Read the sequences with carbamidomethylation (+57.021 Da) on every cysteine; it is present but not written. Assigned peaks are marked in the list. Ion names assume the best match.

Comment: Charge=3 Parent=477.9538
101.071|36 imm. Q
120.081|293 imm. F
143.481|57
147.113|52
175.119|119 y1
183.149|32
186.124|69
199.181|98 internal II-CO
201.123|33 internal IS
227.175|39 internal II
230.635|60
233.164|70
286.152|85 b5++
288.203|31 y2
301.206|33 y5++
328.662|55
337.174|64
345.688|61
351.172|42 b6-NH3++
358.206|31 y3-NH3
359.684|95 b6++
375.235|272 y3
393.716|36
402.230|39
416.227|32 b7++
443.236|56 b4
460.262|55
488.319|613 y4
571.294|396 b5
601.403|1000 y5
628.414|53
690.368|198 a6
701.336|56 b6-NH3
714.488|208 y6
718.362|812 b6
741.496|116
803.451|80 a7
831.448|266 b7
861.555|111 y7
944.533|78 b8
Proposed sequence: TRNAQFIIISLR
Assignment confidence: 0.99
Competing matches: none in contention
PTMs: none
Chemical formula: C64H110N20O17
Monoisotopic mass: 1430.8358 Da
Bonds covered: 8 of 11
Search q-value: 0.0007
Observed mass: 1430.840 Da
Stretches of unproven order: T1-A4

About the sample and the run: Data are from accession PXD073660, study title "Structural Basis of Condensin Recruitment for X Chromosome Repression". The sample comes from Caenorhabditis elegans. The study asks how the C. elegans dosage compensation condensin IDC is recruited to the X chromosomes and identifies SDC-3 as an adaptor binding the DPY-27 elbow. Purified recombinant condensin IDC subcomplexes and SDC-3 fragments were cross-linked with BS3 and analysed by cross-linking mass spectrometry to support cryo-EM structural modelling. Experimental condition: treatment: BS3 cross-linking; dose: 0.5 mM BS3; extract: in-gel trypsin digest of cross-linked bands. Protease: trypsin. MS used: Orbitrap Ascend.